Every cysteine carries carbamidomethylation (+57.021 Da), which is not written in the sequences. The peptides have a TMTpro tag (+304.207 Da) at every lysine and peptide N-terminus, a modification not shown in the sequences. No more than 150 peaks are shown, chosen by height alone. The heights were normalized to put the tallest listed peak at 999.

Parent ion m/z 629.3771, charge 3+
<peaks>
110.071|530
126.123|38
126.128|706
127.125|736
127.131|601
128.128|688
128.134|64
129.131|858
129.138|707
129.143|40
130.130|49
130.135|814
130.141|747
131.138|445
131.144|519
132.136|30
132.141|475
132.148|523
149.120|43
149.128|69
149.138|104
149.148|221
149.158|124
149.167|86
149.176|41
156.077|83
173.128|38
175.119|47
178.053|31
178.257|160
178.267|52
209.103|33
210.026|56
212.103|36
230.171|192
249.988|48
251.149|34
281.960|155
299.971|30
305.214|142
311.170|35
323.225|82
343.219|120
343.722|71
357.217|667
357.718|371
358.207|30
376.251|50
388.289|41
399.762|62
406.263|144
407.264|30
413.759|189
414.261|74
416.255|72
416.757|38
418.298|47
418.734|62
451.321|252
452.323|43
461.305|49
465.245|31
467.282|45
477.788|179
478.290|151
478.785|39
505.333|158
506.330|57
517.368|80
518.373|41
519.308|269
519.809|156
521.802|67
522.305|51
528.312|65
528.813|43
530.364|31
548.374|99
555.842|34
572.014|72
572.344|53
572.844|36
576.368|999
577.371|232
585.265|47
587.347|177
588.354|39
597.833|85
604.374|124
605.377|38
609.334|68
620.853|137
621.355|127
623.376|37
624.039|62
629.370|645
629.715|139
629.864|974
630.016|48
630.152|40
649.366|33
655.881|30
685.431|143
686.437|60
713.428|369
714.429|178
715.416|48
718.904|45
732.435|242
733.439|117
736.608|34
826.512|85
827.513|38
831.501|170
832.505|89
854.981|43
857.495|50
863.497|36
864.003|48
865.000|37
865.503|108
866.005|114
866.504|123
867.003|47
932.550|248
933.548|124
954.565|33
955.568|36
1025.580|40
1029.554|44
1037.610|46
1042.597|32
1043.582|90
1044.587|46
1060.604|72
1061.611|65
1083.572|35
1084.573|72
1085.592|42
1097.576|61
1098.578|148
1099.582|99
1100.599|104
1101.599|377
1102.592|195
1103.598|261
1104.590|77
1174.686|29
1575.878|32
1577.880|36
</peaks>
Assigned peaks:
110.071  imm H
126.123  reporter ion
126.128  reporter ion
127.125  reporter ion
127.131  reporter ion
128.128  reporter ion
128.134  reporter ion
129.131  reporter ion
129.138  reporter ion
129.143  reporter ion
130.130  reporter ion
130.135  reporter ion
130.141  reporter ion
131.138  reporter ion
131.144  reporter ion
132.136  reporter ion
132.141  reporter ion
132.148  reporter ion
209.103  int. AH
251.149  int. HI
305.214  tag ion
357.217  b4++
357.718  b4++ M+1
358.207  y3-NH3++
406.263  b1
407.264  b1 M+1
413.759  b5++
414.261  b5++ M+1
416.255  y4++
416.757  y4++ M+1
451.321  y1
452.323  y1 M+1
477.788  b6++
478.290  b6++ M+1
505.333  b2
519.308  b7-H2O++
519.809  b7-H2O++ M+1
521.802  y6-H2O++
522.305  y6-H2O++ M+1
528.312  b7++
528.813  b7++ M+1
548.374  a3
576.368  b3
577.371  b3 M+1
587.347  y7++
604.374  y2
605.377  y2 M+1
623.376  precursor-H2O+++
655.881  y8++
685.431  a4
686.437  a4 M+1
713.428  b4
714.429  b4 M+1
732.435  y3
733.439  y3 M+1
826.512  b5
827.513  b5 M+1
831.501  y4
832.505  y4 M+1
932.550  y5
933.548  y5 M+1
954.565  b6
955.568  b6 M+1
1037.610  b7-H2O
1042.597  y6-H2O
1043.582  y6-NH3
1044.587  y6-NH3 M+1
1060.604  y6
1061.611  y6 M+1
Plausible peptides:
#1 TVAHIQTVQH(ox)K (very likely)
Modifications: oxidation on H10 | Theoretical neutral mass: 1885.1031 Da | Precursor mass error: +3.4 ppm | Share of listed intensity explained: 68% | Source protein: Long-chain specific acyl-CoA dehydrogenase, mitochondrial (Acadl, P51174) | Residues: 323-333 | Neutral mass: 1885.109 Da | Order not fixed by the main ion series: none

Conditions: Material from Mus musculus was analysed. Recorded for this sample: material: heart. Digestion enzyme: trypsin. Note that the data were acquired on Orbitrap Fusion Lumos with HCD fragmentation.